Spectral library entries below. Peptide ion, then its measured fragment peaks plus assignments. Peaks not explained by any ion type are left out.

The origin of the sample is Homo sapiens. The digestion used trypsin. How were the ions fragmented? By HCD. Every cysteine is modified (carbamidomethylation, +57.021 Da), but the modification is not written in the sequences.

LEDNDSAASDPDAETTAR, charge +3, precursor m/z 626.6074
102.056 4.6 [imm E] | 158.093 3.0 [y1-NH3] | 175.120 34.6 [y1] | 185.093 11.7 [int(DP-CO)] | 203.066 4.5 [int(DS)] | 213.088 30.7 [int(DP)]
215.140 15.9 [a2] | 230.079 4.3 [int(DN)] | 231.098 12.1 [int(ET)] | 243.135 10.9 [b2] | 246.155 3.7 [y2] | 284.124 11.7 [int(PDA)]
328.113 3.2 [int(DPD)] | 347.204 9.6 [y3] | 413.168 3.6 [int(PDAE)] | 421.706 11.6 [y8-H2O^2] | 430.710 100.0 [y8^2] | 448.254 36.9 [y4]
474.147 4.5 [int(EDND)] | 577.296 27.0 [y5] | 587.232 8.7 [b5] | 648.334 49.8 [y6] | 656.252 4.6 [b6-H2O] | 657.234 3.2 [b6-NH3]
674.261 3.3 [b6] | 727.294 3.6 [b7-H2O] | 728.276 11.1 [b7-NH3] | 745.301 13.2 [b7] | 763.358 42.6 [y7] | 860.414 89.5 [y8]
1018.387 3.1 [b10] | 1062.462 8.3 [y10]
Estimated confidence: almost certain, 99%

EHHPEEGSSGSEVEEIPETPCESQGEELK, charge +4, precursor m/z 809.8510
102.055 6.9 [a1] | 147.113 4.3 [y1] | 199.107 3.4 [int(TP)] | 227.103 18.5 [int(PE)] | 259.092 8.4 [int(EE)] | 260.195 3.8 [y2]
310.140 6.2 [int(PET-H2O)] | 328.150 37.9 [int(PET)] | 358.160 6.6 [int(EVE)] | 404.167 3.3 [b3] | 497.871 7.4 [b14^3] | 567.727 4.8 [b11^2]
575.302 8.7 [y5] | 588.763 100.0 [y10^2] | 623.241 11.5 [b12-H2O^2] | 632.247 29.3 [b12^2] | 639.286 20.7 [y11^2] | 672.780 6.5 [b13-H2O^2]
681.780 24.1 [b13^2] | 737.292 7.9 [b14-H2O^2] | 743.329 22.7 [y13-H2O^2] | 746.302 32.8 [b14^2] | 752.335 87.1 [y13^2] | 790.394 11.2 [y7]
799.872 4.0 [y14-H2O^2] | 801.819 20.6 [b15-H2O^2] | 805.594 6.4 [parent-NH3^4] | 805.848 4.0 [parent-NH3^4 iso1] | 858.361 4.3 [b16-H2O^2] | 867.367 73.6 [b16^2]
919.441 13.3 [y8] | 928.918 5.1 [y16-H2O^2] | 978.945 4.0 [y17-NH3^2] | 980.411 8.1 [b18^2] | 980.914 12.2 [b18^2 iso1] | 1021.925 7.8 [b19-H2O^2]
1030.935 17.5 [b19^2] | 1079.464 10.4 [y9] | 1176.519 53.1 [y10] | 1277.556 4.8 [y11] | 1503.661 15.8 [y13] | 1733.716 4.8 [b16]
Estimated confidence: almost certain, 99%

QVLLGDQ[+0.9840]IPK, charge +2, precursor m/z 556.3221
129.102 1.0 [y1-H2O] | 147.113 1.7 [y1] | 199.181 1.9 [int(LL-CO)] | 200.140 18.6 [a2] | 210.124 5.8 [b2-H2O] | 211.107 2.2 [b2-NH3]
226.156 2.9 [y2-H2O] | 227.176 2.0 [int(LL)] | 228.135 14.5 [b2] | 244.166 29.5 [y2] | 323.207 3.5 [b3-H2O] | 324.192 12.4 [b3-NH3]
341.219 7.5 [b3] | 357.250 2.4 [y3] | 386.216 4.6 [y7^2] | 415.184 2.6 [int(LGDQ[+0.9840])] | 436.291 2.1 [b4-H2O] | 437.275 5.4 [b4-NH3]
442.757 5.1 [y8^2] | 454.303 2.7 [b4] | 486.294 3.6 [y4] | 494.300 2.0 [b5-NH3] | 547.318 100.0 [parent-H2O^2] | 601.319 3.4 [y5]
608.341 2.5 [b6-H2O] | 609.329 1.7 [b6-NH3] | 658.342 51.2 [y6] | 737.382 5.0 [b7-H2O] | 738.371 3.5 [b7-NH3] | 771.426 28.0 [y7]
850.470 8.4 [b8-H2O] | 884.510 37.4 [y8] | 983.575 1.8 [y9]
Estimated confidence: almost certain, 99%